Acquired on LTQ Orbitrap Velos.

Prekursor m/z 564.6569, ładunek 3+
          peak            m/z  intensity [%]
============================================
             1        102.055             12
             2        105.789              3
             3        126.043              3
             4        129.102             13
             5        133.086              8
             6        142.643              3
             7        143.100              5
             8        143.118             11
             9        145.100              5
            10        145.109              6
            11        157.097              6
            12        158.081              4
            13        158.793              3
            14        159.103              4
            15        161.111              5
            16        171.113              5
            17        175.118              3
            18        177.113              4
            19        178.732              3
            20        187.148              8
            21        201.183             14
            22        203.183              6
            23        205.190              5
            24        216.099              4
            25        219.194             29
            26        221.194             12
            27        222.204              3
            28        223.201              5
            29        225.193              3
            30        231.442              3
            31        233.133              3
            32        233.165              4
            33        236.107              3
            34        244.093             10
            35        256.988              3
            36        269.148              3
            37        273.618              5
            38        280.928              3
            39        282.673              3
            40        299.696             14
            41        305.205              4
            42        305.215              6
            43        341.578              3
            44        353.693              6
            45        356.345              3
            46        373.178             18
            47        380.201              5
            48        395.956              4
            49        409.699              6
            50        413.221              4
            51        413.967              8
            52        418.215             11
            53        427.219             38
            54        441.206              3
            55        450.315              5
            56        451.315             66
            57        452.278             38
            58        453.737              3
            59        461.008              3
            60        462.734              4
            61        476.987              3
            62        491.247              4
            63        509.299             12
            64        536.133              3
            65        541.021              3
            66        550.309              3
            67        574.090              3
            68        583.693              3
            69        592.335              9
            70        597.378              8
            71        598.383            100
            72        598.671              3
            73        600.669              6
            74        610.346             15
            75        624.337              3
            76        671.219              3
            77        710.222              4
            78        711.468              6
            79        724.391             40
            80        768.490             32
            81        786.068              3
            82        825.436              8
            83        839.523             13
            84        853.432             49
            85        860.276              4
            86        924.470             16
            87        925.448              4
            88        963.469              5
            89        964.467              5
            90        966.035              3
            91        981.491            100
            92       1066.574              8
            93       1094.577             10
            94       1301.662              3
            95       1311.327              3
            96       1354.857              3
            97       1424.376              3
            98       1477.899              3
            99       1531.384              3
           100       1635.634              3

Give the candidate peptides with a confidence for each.
- [+304.2054]-FGTNEAGLFK[+304.2054]	0.99

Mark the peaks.
102.055 → imm E
143.118 → internal GL-28
171.113 → internal GL
216.099 → internal TN
244.093 → internal NE
299.696 → y2^2
305.215 → whole tag
451.315 → y1
452.278 → b1
509.299 → b2
592.335 → y8^2
598.383 → y2
610.346 → b3
711.468 → y3
724.391 → b4
768.490 → y4
825.436 → a5
839.523 → y5
853.432 → b5
924.470 → b6
963.469 → b7-18
964.467 → b7-17
981.491 → b7
1066.574 → a8
1094.577 → b8

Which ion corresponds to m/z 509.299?
m/z 509.299 is labelled b2, which refers to the first 2 residues (FG), charge 1+.

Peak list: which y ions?
y1, y2, y3, y4, y5 and y8.